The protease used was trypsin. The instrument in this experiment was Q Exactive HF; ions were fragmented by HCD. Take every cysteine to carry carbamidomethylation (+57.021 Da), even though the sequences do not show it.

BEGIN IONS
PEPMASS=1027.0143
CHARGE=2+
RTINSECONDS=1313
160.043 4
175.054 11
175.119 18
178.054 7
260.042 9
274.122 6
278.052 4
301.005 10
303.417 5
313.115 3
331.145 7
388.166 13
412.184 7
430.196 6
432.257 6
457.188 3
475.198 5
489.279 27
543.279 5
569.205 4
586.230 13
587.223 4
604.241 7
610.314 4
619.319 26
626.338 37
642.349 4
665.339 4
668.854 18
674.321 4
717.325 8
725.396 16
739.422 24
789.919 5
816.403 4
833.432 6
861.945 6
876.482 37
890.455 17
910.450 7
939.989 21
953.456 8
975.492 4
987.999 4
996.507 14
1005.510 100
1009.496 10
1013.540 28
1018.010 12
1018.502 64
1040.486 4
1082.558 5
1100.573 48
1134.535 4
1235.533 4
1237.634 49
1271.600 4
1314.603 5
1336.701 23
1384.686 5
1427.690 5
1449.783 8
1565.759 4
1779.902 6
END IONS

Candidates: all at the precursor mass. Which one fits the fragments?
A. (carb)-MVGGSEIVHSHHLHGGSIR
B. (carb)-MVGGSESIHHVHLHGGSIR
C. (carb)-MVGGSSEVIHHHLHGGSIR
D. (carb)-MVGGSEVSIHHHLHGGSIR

Chosen: A ((carb)-MVGGSEIVHSHHLHGGSIR). The matched b and y ions number 31 for A, 22 for B, 21 for C and 24 for D.

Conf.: 0.90
Fragment assignments: 175.054 is b1+ | 175.119 is y1+ | 274.122 is b2+ | 331.145 is b3+ | 388.166 is b4+ | 432.257 is y4+ | 457.188 is b5-H2O+ | 475.198 is b5+ | 489.279 is y5+ | 586.230 is b6-H2O+ | 604.241 is b6+ | 610.314 is y11-H2O++ | 619.319 is y11++ | 626.338 is y6+ | 668.854 is y12++ | 717.325 is b7+ | 725.396 is y13++ | 739.422 is y7+ | 789.919 is y14++ | 833.432 is y15++ | 861.945 is y16++ | 876.482 is y8+ | 890.455 is y17++ | 939.989 is y18++ | 953.456 is b9+ | 996.507 is y9-NH3+ | 1013.540 is y9+ | 1018.010 is prec-H2O++ | 1018.502 is prec-NH3++ | 1040.486 is b10+ | 1082.558 is y10-H2O+ | 1100.573 is y10+ | 1237.634 is y11+ | 1314.603 is b12+ | 1336.701 is y12+ | 1427.690 is b13+ | 1449.783 is y13+ | 1779.902 is y17+